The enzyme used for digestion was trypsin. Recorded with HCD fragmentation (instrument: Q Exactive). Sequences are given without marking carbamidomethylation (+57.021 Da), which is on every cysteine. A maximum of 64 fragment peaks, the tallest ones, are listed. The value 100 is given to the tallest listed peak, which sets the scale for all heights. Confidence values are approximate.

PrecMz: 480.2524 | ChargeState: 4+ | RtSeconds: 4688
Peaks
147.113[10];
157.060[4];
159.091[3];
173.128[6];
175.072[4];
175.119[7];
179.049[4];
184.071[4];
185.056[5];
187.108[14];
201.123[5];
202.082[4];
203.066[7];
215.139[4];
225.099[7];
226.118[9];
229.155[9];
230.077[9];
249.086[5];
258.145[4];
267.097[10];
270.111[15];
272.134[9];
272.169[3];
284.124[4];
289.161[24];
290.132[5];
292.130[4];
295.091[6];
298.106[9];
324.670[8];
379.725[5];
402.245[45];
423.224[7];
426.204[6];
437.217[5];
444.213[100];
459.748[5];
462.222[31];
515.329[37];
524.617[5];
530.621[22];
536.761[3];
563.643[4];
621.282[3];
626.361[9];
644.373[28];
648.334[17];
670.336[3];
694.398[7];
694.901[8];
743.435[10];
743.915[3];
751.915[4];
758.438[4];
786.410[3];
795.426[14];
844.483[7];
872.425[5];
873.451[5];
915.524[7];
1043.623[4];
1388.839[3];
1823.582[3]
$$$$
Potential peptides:
1) NDVSDSDKKATIELLNR	0.99
Bond coverage: 9 of 16
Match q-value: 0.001
Interpreted peaks:
ion	m/z
y1	175.119
y2	289.161
y3	402.245
y4	515.329
y5	644.373
y12²⁺	694.398
y13²⁺	751.915
y14²⁺	795.426
y14³⁺	530.621
y15³⁺	563.643
b2	230.077
y2-NH3	272.134
y5-H2O	626.361
a2	202.082
y12²⁺ 13C	694.901